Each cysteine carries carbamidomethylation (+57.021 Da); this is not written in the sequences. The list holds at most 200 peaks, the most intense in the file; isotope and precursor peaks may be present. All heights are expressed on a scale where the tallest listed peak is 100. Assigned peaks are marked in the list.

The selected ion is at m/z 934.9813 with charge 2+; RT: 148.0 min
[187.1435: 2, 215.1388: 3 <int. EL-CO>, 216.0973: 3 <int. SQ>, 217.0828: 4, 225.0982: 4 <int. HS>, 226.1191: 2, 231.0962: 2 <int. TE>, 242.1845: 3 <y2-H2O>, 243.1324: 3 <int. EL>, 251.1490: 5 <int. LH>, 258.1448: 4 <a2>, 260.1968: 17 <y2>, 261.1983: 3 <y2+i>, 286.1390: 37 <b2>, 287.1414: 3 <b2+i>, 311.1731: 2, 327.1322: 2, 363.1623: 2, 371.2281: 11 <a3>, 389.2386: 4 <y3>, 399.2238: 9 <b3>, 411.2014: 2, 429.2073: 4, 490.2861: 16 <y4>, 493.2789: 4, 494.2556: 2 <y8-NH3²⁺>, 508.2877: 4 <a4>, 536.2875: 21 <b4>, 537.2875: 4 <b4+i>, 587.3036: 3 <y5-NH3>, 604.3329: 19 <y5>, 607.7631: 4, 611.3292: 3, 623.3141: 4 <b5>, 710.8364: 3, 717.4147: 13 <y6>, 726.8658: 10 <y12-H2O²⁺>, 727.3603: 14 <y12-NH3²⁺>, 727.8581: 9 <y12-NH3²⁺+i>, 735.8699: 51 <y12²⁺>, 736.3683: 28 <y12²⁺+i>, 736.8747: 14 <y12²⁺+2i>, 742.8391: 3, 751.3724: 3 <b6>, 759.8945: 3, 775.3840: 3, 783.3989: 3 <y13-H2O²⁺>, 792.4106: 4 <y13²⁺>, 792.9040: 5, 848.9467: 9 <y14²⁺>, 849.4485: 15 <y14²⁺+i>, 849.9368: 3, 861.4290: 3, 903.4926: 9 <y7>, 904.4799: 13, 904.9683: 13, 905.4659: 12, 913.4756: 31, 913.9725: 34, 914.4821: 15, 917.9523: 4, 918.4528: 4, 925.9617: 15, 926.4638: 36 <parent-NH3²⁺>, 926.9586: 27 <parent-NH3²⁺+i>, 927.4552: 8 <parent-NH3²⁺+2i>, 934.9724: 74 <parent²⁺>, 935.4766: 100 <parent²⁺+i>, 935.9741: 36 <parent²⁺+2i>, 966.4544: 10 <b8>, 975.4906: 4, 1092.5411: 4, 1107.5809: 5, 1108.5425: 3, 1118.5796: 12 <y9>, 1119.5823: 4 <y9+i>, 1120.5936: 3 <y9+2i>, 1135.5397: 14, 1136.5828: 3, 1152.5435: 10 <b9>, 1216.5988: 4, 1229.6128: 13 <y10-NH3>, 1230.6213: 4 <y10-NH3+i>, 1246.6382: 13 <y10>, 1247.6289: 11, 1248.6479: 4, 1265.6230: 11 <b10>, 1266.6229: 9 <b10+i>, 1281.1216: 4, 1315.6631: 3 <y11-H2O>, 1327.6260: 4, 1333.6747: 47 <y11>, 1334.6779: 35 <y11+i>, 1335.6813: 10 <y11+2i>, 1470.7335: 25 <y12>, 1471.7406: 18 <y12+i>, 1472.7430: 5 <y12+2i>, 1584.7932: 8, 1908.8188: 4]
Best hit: (+43.01)-ELLHSQNTWLNTELK (prob. 99%)
PTMs: carbamylation on the N-terminus | Monoisotopic mass: 1867.9428 Da | Error: +2.8 ppm | Protein match: Nucleoprotein TPR (TPR, P12270)

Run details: The sample was prepared from Homo sapiens. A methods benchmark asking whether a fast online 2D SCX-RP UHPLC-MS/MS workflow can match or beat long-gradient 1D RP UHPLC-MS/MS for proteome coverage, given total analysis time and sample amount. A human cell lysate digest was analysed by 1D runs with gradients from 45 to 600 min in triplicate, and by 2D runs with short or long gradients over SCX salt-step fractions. The sample: material: cell lysate tryptic digest; method: 1D RP UHPLC-MS/MS, 240 min gradient. Protein cleavage by trypsin. These are HCD spectra.